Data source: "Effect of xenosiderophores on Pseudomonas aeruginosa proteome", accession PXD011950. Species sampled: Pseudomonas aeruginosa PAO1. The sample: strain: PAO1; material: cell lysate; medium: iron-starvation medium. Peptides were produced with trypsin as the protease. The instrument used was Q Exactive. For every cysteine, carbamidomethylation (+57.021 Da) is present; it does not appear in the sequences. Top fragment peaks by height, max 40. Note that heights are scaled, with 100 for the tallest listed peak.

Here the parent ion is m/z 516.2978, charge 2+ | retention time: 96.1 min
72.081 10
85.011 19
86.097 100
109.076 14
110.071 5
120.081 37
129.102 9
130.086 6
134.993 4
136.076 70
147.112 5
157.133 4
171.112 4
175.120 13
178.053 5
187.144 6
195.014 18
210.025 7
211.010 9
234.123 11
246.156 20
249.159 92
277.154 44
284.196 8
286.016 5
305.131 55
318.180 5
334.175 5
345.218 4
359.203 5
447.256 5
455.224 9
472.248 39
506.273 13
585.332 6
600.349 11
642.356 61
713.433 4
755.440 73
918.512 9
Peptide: LYLGLPEAR
Confidence in the match: very strong
Monoisotopic mass: 1030.5811 Da
Bonds covered: 7 of 8
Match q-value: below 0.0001
Measured neutral mass: 1030.581 Da
Order taken from the database: P6-E7
Assigned peaks: 175.12 (y1), 246.16 (y2), 472.25 (y4), 585.33 (y5), 642.36 (y6), 755.44 (y7), 918.51 (y8), 277.15 (b2), 447.26 (b4), 455.22 (y4-NH3), 249.16 (a2), 284.20 (int. LGL), 334.18 (int. YLG), 86.10 (immonium L/I), 136.08 (immonium Y)
Probably mixed in: LGFIQISPR (2+, m/z 515.81): 171.11 (b2), 318.18 (b3), 359.20 (y3), 600.35 (y5), 713.43 (y6)